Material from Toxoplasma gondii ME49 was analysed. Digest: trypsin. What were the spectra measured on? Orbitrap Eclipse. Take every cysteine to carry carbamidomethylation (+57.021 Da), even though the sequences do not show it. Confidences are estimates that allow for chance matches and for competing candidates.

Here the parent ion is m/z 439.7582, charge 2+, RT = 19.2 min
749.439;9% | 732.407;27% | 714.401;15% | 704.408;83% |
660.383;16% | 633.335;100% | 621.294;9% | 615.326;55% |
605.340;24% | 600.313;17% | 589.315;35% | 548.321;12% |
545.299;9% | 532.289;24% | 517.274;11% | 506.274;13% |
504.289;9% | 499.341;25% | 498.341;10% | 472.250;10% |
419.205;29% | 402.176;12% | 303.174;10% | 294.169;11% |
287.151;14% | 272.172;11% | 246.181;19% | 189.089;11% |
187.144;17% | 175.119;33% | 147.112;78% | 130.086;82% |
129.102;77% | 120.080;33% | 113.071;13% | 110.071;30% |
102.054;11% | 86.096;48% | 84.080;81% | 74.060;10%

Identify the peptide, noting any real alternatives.
FRDLTVK
Estimated confidence: fairly high
Close rivals: nothing close

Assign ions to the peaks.
74.060 is T immonium, 84.080 is K-17 immonium, 86.096 is L/I immonium, 120.080 is F immonium, 129.102 is y1-18, 130.086 is y1-17, 147.112 is y1, 246.181 is y2, 287.151 is b2-17, 402.176 is b3-17, 419.205 is b3, 532.289 is b4, 605.340 is a5, 615.326 is b5-18, 633.335 is b5, 704.408 is a6, 714.401 is b6-18, 732.407 is b6

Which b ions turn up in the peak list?
b3, b4, b5 and b6.

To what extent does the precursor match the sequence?
The m/z should be 439.7584 in theory, so the error is -0.3 ppm.

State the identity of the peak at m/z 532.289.
The m/z 532.289 peak is b4, meaning the first 4 residues (FRDL), charge 1+.

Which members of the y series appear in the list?
y1 and y2.